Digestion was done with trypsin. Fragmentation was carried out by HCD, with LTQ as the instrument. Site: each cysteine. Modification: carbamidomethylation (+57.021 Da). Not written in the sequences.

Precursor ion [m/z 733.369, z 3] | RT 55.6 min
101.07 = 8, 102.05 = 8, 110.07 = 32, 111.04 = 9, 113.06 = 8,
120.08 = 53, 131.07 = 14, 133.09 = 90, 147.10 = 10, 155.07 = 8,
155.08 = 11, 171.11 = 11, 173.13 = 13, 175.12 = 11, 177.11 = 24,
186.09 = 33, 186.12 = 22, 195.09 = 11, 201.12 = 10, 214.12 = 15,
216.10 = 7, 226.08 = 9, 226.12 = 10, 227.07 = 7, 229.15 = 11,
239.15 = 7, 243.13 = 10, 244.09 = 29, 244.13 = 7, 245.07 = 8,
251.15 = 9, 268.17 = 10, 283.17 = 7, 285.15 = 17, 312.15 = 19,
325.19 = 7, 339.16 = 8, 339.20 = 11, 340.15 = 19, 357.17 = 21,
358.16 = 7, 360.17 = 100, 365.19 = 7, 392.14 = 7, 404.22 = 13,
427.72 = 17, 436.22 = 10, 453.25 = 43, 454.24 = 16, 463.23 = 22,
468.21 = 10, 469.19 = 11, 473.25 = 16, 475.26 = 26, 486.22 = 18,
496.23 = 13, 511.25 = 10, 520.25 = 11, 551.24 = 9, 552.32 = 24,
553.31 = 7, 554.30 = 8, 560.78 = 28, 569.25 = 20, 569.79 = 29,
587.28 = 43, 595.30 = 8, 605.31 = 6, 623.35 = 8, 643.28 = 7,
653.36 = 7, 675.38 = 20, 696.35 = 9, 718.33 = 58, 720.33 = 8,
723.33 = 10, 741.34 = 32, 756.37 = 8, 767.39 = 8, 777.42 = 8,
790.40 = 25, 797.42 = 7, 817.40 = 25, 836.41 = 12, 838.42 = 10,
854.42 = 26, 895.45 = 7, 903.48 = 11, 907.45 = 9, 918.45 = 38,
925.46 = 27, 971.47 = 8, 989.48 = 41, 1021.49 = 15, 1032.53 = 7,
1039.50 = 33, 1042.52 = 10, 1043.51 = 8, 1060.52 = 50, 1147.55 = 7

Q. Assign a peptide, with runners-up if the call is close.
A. QDIETPGLANVAATVMNLHGF - 0.99

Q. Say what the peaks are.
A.
101.07: a1
102.05: immonium E
110.07: immonium H
120.08: immonium F
155.08: int(PG)
171.11: int(GL)
173.13: int(TV-CO)
186.09: int(AN)
186.12: int(NV-CO)
195.09: int(HG)
201.12: int(TV)
214.12: int(NV)
216.10: a2
226.08: b2-H2O
226.12: int(AAT-H2O)
227.07: b2-NH3
243.13: int(IE)
244.09: b2
244.13: int(AAT)
251.15: int(LH)
268.17: int(PGL)
285.15: int(ANV)
339.16: b3-H2O
339.20: int(PGLA)
340.15: b3-NH3
357.17: b3
358.16: int(DIE)
360.17: y3
365.19: int(NLH)
453.25: int(PGLAN)
468.21: b4-H2O
469.19: b4-NH3
473.25: y4
486.22: b4
496.23: int(MNLH)
569.25: b5-H2O
718.33: y6
723.33: b7-H2O
741.34: b7
817.40: y7
836.41: b8-H2O
854.42: b8
907.45: b9-H2O
918.45: y8
925.46: b9
971.47: y9-H2O
989.48: y9
1021.49: b10-H2O
1039.50: b10
1042.52: y10-H2O
1060.52: y10

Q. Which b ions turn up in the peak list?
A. b2, b3, b4, b7, b8, b9 and b10.

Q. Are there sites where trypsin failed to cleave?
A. No.

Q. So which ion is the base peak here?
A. What appears at m/z 360.17 is y3, namely the last 3 residues (HGF), charge 1+.